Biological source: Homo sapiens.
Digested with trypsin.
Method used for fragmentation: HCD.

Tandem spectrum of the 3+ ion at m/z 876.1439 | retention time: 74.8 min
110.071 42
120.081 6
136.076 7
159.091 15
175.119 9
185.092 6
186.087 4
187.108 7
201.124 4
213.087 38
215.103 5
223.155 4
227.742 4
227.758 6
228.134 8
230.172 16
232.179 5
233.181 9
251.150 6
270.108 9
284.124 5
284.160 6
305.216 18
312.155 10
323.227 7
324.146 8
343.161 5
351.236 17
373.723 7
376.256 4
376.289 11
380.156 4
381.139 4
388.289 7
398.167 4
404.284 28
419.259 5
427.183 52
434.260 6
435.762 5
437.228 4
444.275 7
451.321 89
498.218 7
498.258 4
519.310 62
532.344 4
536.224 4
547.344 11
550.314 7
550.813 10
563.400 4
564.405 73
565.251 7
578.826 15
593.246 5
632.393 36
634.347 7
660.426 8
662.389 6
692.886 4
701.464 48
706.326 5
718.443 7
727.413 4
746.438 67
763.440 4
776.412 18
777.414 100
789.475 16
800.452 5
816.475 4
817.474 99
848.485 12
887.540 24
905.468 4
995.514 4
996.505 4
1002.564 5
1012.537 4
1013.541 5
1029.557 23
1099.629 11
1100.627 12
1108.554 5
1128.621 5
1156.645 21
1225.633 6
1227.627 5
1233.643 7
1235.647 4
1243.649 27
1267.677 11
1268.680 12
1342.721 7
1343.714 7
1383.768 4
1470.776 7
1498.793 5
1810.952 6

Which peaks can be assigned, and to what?
Imm-H at 110.07, Imm-W at 159.09, internal PD-28 at 185.09, internal NA at 186.09, internal DV-28 at 187.11, internal PD at 213.09, internal DV at 215.10, internal HL-28 at 223.16, internal IN at 228.13, internal HL at 251.15, internal GPD at 270.11, internal APD at 284.12, tag ion at 305.22, internal PDV at 312.16, internal WH at 324.15, internal DIN at 343.16, y3^2 at 351.24, a1 at 376.29, internal NAPD at 398.17, b1 at 404.28, internal PDVD at 427.18, y4-17^2 at 435.76, internal WHL at 437.23, y4^2 at 444.28, y1 at 451.32, b2 at 519.31, internal PDWH at 536.22, y6^2 at 550.31, y2 at 564.41, y7^2 at 578.83, b3 at 632.39, y8-17^2 at 634.35, y3 at 701.46, a4 at 718.44, b4 at 746.44, a5 at 789.48, b5-17 at 800.45, b5 at 817.47, y4 at 887.54, y13^2 at 905.47, y5 at 1002.56, b7-17 at 1012.54, b7 at 1029.56, y6 at 1099.63, a8 at 1100.63, b8 at 1128.62, y7 at 1156.65, b9-18 at 1225.63, b9 at 1243.65, y8-17 at 1267.68, y8-17+i at 1268.68, b10 at 1342.72, b10+i at 1343.71, y9 at 1383.77, b11 at 1470.78, y10 at 1498.79

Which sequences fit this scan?
(tmtpro)-VDINAPDVDVQGPDWHLK(tmtpro) (0.99)

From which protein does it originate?
Neuroblast differentiation-associated protein AHNAK (AHNAK, Q09666), residues 3132 to 3149.